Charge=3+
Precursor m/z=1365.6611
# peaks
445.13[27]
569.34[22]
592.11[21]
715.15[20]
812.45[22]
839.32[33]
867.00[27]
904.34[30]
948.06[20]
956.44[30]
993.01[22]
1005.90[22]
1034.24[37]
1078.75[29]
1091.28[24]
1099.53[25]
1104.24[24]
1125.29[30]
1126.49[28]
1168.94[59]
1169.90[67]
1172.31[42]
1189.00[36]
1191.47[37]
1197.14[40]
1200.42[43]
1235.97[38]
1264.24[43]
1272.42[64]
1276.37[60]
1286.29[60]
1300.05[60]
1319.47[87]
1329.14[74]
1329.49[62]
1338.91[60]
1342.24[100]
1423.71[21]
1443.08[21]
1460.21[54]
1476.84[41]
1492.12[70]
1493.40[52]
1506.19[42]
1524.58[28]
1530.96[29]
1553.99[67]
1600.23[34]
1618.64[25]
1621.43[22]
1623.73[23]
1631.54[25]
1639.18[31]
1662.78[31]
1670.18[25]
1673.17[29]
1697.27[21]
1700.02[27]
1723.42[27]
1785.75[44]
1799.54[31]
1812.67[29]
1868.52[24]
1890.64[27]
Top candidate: TQKRITDILNSFNTFSFTDLNNIIDDPSFSDDMIR isolated at M+1
Probability correct: 50%
Could also be: MSESNAHFSFPKEEEKVLSLWDEIDAFHTSLELTK - 5%
Another sequence also explains some of the peaks.
Marked peaks, assuming the first:
m/z 1338.91: y23(2+)
m/z 956.44: b8
m/z 1172.31: b20(2+)
m/z 1286.29: b22(2+)
m/z 1723.42: b30(2+)
m/z 1553.99: b27-H2O(2+)
m/z 592.11: y10(2+) or b10(2+)

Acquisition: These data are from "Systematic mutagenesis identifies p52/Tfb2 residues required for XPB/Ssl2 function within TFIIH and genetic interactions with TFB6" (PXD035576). Source organism: Saccharomyces cerevisiae. Experimental condition: material: Rad3-protein A immunoprecipitate (TFIIH) from whole-cell extract; medium: CSM minus leucine; extract: IgG pull-down, TEV elution, trypsin digest. Enzymatic digestion was performed using trypsin. Instrument for these spectra: Orbitrap Eclipse. MS2 resolution: low (0.5 m/z tolerance).